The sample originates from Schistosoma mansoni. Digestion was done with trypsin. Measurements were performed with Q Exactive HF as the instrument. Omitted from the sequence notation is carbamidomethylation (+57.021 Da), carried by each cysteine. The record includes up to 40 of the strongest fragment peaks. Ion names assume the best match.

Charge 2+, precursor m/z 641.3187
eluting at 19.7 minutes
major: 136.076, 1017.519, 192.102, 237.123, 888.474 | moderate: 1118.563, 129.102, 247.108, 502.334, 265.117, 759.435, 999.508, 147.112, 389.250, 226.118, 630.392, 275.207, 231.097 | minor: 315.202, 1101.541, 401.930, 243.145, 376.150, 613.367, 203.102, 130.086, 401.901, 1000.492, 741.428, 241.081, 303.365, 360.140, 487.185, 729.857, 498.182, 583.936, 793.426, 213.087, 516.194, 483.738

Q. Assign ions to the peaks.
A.
147.112,y1+
502.334,y4+
759.435,y6+
888.474,y7+
231.097,b2+
129.102,y1-H2O+
130.086,y1-NH3+
613.367,y5-H2O+
741.428,y6-H2O+
213.087,b2-H2O+
376.150,b3-H2O+
203.102,a2+
136.076,Imm-Y

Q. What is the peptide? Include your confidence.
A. TEYEQEVKQK
Probability: 95%
Other contenders: n/a

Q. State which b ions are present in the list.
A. b2.

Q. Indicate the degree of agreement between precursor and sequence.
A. With a calculated m/z of 641.3197, the error comes to -1.6 ppm.

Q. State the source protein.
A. FAM184 domain-containing protein (A0A5K4FDM1), residues 800 to 809.

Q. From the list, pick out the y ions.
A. y1, y4, y6 and y7.